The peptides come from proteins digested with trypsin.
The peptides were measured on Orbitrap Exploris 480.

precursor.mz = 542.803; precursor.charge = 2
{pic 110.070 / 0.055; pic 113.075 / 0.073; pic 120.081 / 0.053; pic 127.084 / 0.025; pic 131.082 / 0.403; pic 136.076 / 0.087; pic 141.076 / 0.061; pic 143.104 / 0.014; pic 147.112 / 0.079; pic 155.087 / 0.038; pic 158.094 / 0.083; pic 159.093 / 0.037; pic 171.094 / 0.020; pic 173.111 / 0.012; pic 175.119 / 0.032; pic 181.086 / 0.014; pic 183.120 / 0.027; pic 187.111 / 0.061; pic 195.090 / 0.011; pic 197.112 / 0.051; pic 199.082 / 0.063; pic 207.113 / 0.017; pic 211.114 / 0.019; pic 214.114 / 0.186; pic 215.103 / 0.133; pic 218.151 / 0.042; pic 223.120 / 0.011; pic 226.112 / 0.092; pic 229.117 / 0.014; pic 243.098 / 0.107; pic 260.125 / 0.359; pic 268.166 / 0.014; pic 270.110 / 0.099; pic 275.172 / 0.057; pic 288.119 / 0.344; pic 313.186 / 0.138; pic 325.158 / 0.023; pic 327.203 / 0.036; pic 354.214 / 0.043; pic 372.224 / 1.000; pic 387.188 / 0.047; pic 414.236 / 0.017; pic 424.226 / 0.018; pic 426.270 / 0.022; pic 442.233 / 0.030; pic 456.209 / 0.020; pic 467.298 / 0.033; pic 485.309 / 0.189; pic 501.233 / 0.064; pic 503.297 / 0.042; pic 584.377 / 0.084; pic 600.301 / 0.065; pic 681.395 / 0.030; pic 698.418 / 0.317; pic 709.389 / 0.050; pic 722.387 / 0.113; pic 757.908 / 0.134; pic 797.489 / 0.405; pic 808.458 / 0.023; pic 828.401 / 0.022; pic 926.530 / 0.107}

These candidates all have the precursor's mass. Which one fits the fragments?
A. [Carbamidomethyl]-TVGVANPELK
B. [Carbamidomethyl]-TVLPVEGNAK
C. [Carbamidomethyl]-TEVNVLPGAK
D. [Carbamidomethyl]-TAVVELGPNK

C.

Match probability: 85%
What each peak is: 131.082 = a1; 147.112 = y1; 218.151 = y2; 229.117 = int EV; 260.125 = a2; 268.166 = int LPG; 270.110 = b2-H2O; 275.172 = y3; 288.119 = b2; 313.186 = int VNV; 327.203 = int NVL; 354.214 = y4-H2O; 372.224 = y4; 387.188 = b3; 426.270 = int VNVL; 442.233 = int EVNV; 485.309 = y5; 501.233 = b4; 584.377 = y6; 600.301 = b5; 681.395 = y7-NH3; 698.418 = y7; 797.489 = y8; 926.530 = y9